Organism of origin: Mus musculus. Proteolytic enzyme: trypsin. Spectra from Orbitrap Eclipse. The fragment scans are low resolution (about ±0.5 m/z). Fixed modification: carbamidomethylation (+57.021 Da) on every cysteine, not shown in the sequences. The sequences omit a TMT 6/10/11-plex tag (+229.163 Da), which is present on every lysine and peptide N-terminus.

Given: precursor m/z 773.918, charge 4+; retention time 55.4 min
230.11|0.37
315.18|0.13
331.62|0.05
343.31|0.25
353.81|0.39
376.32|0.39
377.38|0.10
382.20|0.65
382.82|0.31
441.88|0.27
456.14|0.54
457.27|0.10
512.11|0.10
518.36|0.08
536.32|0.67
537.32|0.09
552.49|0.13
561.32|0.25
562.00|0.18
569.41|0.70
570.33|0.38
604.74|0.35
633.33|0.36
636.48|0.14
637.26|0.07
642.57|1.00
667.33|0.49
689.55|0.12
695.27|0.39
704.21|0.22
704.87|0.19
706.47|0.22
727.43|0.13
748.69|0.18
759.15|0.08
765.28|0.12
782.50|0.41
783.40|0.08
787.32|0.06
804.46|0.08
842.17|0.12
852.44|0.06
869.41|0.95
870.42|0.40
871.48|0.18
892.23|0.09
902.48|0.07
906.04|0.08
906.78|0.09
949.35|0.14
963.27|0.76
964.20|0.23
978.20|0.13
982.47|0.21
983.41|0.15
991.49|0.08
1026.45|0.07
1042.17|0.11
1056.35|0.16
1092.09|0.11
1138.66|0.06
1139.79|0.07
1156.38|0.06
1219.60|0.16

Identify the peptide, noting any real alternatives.
IIIHGFIDKGEENWLSDMCK
Assignment confidence: almost certain
Not ruled out: nothing close

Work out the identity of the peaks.
b13+++ 642.57
y5+ 869.41
b13++ 963.27
b3+ 569.41
y2+ 536.32
b5++ 382.20
y3+ 667.33
y4+ 782.50
y5+ isotope 870.42
b4++ 353.81
y1+ 376.32
b12+++ 604.74
b1+ 343.31
b4+ 706.47
y6+ 982.47
b9++ 748.69
b14++ 1056.35
y6+ isotope 983.41
y12++ 978.20
a1+ 315.18
y14++ 1092.09
y1+ isotope 377.38
b19+++ 906.78
y2+ isotope 537.32
b12++ 906.04
y4+ isotope 783.40
y13-H2O++ 1026.45
y5-NH3+ 852.44
b8+ 1138.66
b16++ 1156.38

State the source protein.
Pancreatic triacylglycerol lipase (Pnlip, Q6P8U6), residues 89 to 108 (not unique: other genes encoding it, 1).

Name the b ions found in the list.
b1, b3, b4, b5, b8, b9, b12, b13, b14, b16 and b19.

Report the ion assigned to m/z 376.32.
The peak at m/z 376.32 is the ion y1+, which here means the last residue (K), charge 1+.